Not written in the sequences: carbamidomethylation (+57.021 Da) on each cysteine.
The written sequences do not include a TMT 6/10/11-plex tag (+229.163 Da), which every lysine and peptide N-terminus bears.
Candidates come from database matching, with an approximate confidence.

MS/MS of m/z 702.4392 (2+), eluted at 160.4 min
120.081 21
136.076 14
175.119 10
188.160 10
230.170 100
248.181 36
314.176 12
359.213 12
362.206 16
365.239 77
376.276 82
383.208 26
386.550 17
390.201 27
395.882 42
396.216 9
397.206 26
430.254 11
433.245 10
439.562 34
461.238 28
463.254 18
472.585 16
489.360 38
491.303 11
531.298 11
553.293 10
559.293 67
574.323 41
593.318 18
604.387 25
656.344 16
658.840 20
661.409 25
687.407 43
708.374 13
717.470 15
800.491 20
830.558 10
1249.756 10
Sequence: CALLILDK, probability 99%
Calculated monoisotopic mass: 1402.8624 Da | Bond coverage: 7 of 7 | Species: Homo sapiens | Order not shown by the fragments: none
Annotated peaks:
| m/z | ion |
|---|---|
| 376.276 | y1 |
| 491.303 | y2 |
| 604.387 | y3 |
| 717.470 | y4 |
| 830.558 | y5 |
| 390.201 | b1 |
| 461.238 | b2 |
| 574.323 | b3 |
| 687.407 | b4 |
| 800.491 | b5 |
| 362.206 | a1 |
| 433.245 | a2 |
| 230.170 | intact tag |

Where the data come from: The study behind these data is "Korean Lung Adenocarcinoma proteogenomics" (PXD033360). organism=Homo sapiens. The peptides come from proteins digested with trypsin. Fragmentation was carried out by HCD, with Q Exactive as the instrument.